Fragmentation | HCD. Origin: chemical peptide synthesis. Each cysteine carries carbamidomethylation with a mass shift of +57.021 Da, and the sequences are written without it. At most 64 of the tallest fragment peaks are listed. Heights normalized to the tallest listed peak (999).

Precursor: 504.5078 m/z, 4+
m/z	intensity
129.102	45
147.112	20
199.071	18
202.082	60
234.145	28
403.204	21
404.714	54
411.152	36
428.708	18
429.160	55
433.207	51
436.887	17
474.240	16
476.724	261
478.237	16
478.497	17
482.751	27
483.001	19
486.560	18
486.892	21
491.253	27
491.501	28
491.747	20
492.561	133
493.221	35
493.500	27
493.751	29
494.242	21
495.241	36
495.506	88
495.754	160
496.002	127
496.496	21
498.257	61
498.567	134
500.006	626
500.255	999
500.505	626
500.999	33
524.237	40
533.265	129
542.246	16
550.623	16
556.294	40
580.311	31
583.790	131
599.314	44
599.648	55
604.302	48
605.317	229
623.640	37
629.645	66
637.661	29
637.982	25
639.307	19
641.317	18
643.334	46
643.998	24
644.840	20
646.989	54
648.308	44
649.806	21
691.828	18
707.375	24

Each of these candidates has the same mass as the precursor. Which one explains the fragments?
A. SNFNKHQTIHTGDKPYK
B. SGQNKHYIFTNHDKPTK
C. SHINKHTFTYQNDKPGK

A fits best. The number of matched b and y ions is 13 for A, 3 for B and 4 for C.

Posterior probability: 95%
Peak labels: 129.10 [y1-H2O] | 147.11 [y1] | 202.08 [b2] | 403.20 [b10+++] | 404.71 [y7++] | 428.71 [b7++] | 436.89 [b11+++] | 482.75 [y16++++] | 483.00 [y16++++ iso1] | 500.01 [prec-H2O++++] | 500.26 [prec-NH3++++] | 500.51 [prec-NH3++++ iso1] | 556.29 [y14+++] | 580.31 [y10++] | 604.30 [b10++] | 605.32 [y15+++] | 623.64 [b16+++] | 643.33 [y16+++] | 707.38 [y6]